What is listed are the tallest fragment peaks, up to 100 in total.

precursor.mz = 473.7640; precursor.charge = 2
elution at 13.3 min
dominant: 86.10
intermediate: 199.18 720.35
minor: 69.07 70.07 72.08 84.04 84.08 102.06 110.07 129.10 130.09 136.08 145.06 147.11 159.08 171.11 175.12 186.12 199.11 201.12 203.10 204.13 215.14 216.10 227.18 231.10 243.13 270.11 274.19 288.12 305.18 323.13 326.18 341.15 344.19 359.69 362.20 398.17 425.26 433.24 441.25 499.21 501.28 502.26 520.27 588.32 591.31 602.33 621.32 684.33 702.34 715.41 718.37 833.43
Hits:
#1 LIEASAGTGK: 99%
Calculated mass: 945.5131 Da; Share of listed intensity explained: 81%; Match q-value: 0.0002; Observed mass: 945.513 Da; Order taken from the database: none
Fragment annotation:
84.04 imm E-H2O
84.08 imm K-NH3
86.10 imm L/I
102.06 imm E
129.10 y1-H2O+
130.09 y1-NH3+
147.11 y1+
159.08 internal-AS
186.12 y2-H2O+
199.18 a2+
204.13 y2+
215.14 internal-IE-CO
216.10 internal-SAG
227.18 b2+
243.13 internal-IE
270.11 internal-EAS-H2O
288.12 internal-EAS
305.18 y3+
344.19 y4-H2O+
362.20 y4+
433.24 y5+
502.26 y6-H2O+
520.27 y6+
591.31 y7+
702.34 y8-H2O+
720.35 y8+
833.43 y9+

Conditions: Proteins were proteolysed with trypsin. The fragmentation method was HCD.